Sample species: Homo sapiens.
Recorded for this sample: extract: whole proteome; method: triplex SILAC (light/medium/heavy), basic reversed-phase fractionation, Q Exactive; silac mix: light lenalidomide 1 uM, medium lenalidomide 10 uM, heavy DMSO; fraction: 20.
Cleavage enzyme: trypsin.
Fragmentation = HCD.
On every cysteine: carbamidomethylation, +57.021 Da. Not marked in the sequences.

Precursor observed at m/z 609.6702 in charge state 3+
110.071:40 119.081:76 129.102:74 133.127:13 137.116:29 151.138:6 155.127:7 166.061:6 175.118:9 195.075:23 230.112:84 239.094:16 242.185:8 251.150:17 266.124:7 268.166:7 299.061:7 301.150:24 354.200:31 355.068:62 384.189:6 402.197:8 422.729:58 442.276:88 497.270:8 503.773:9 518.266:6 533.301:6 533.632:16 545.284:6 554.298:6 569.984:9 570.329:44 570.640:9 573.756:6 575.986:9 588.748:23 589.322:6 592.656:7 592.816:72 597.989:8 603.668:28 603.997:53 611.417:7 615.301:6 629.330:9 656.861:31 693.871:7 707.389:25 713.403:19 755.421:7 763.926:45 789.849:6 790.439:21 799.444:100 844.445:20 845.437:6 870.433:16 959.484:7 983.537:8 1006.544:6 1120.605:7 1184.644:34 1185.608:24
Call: TQATLKPKDHHQPLGR
Probability: 0.99
Runners-up: n/a
Modifications: none
Theoretical neutral mass: 1825.9911 Da
Bonds covered: 12 of 15
Source protein: 28S rRNA (cytosine(4447)-C(5))-methyltransferase (NOP2, P46087)
Taxon: Homo sapiens
Stretches of unproven order: P7-K8, P13-G15
Identified fragments:
  175.12 y1
  442.28 y4
  570.33 y5
  707.39 y6
  354.20 y6^2
  844.45 y7
  422.73 y7^2
  959.48 y8
  592.82 y10^2
  656.86 y11^2
  713.40 y12^2
  763.93 y13^2
  799.44 y14^2
  533.30 y14^3
  575.99 y15^3
  230.11 b2
  301.15 b3
  402.20 b4
  983.54 b9
  1120.61 b10
  629.33 b11^2
  755.42 y13-NH3^2
  790.44 y14-H2O^2
  384.19 b4-H2O
  497.27 b5-H2O
  603.67 precursor-H2O^3
  604.00 precursor-NH3^3
  242.19 int(LK)
  266.12 int(HQ)
  268.17 int(PLG)
  615.30 int(PKDHH)
  110.07 H immonium